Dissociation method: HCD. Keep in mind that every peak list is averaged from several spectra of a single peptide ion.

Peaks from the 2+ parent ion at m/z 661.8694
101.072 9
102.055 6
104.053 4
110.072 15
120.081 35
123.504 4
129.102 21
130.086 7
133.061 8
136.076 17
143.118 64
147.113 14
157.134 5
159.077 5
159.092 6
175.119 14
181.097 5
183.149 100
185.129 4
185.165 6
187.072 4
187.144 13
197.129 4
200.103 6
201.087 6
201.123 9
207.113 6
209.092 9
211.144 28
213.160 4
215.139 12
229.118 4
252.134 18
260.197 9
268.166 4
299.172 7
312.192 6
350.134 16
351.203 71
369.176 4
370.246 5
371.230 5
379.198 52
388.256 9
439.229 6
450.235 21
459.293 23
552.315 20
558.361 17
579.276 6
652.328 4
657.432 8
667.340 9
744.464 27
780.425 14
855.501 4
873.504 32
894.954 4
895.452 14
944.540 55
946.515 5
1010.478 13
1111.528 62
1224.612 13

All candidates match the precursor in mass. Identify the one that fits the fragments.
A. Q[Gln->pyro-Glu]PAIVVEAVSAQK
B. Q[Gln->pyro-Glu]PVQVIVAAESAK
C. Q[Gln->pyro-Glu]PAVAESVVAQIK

Answer: C
A count of matched b and y ions gives 2 for A, 2 for B and 13 for C.

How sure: firm
Marked peaks:
mz,ion
101.072,imm(Q)
102.055,imm(E)
129.102,y1-18
130.086,y1-17
147.113,y1
181.097,a2
209.092,b2
252.134,a3
260.197,y2
268.166,int PAV
299.172,int VAQ
351.203,a4
370.246,y3-18
371.230,y3-17
379.198,b4
388.256,y3
450.235,b5
459.293,y4
558.361,y5
579.276,b6
657.432,y6
744.464,y7
855.501,y8-18
873.504,y8
944.540,y9